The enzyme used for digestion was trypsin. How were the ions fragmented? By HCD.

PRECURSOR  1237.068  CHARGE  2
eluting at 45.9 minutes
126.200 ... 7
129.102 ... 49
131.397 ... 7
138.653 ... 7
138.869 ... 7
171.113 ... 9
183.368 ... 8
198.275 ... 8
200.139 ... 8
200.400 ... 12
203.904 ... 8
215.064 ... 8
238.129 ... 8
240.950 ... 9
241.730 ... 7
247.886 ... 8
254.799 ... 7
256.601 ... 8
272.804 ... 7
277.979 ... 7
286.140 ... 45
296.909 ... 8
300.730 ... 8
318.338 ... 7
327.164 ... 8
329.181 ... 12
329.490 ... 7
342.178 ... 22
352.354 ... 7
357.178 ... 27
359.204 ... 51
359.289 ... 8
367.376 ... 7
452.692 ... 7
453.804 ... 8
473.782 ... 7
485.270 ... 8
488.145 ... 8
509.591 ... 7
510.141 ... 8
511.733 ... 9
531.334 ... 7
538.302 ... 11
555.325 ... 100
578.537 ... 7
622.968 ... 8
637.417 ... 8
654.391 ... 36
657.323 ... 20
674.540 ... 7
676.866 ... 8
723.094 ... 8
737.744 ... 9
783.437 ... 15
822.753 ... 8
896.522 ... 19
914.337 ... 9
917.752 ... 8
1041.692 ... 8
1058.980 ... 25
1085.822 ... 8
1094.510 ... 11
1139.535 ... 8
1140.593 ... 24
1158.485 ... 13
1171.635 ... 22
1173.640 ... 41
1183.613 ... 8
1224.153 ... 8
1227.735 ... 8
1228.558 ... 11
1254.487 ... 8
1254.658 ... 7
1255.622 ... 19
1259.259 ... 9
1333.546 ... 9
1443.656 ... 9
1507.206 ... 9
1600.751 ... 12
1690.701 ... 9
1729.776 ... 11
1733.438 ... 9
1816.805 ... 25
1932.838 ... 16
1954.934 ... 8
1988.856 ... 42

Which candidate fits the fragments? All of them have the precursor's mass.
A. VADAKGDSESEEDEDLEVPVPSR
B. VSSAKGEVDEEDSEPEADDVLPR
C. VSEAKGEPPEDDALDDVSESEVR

It's A: VADAKGDSESEEDEDLEVPVPSR.

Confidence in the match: 99%
Assigned peaks:
171.113	b2
200.139	internal-AK
286.140	b3
329.181	a4
342.178	y3-NH3
357.178	b4
359.204	y3
485.270	b5
538.302	y5-NH3
555.325	y5
654.391	y6
657.323	b7
783.437	y7
896.522	y8
1058.980	y19²⁺
1094.510	y20²⁺
1140.593	y10
1228.558	precursor-NH3²⁺
1255.622	y11
1333.546	b13
1600.751	y14
1690.701	b16
1729.776	y15
1816.805	y16
1988.856	y18